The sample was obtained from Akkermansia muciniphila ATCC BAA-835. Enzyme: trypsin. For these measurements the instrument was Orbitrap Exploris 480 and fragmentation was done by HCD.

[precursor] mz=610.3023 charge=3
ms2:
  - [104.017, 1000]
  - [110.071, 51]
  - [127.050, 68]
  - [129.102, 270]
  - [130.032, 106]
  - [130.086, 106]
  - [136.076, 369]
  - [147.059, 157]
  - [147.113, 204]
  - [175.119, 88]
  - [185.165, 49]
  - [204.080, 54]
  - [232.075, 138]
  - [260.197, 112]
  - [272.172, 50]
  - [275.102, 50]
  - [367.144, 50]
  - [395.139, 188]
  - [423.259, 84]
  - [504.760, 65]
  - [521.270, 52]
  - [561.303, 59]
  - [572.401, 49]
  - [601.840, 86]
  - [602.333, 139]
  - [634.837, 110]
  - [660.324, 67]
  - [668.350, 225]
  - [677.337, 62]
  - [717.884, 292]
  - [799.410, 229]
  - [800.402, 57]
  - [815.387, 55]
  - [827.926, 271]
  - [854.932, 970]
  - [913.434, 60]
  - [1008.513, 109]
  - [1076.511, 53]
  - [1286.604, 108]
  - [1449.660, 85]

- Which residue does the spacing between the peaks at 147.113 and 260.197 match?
  They sit 113.084 apart, and that matches leucine or isoleucine (L/I) (residue mass 113.084).

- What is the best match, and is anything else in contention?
  C(pam)GYVNPDRTTVEYIK, probability 90%

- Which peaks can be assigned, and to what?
  y1 147.113 | y2 260.197 | y3 423.259 | y11²⁺ 668.350 | y12²⁺ 717.884 | y13²⁺ 799.410 | y14²⁺ 827.926 | b2 232.075 | b3 395.139 | y1-H2O 129.102 | y1-NH3 130.086 | a1 147.059 | a2 204.080 | a3 367.144 | imm. Y 136.076

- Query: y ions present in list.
  y1, y2, y3, y11, y12, y13 and y14.

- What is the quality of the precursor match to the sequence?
  Theory gives m/z 610.3015; the error is then +1.4 ppm.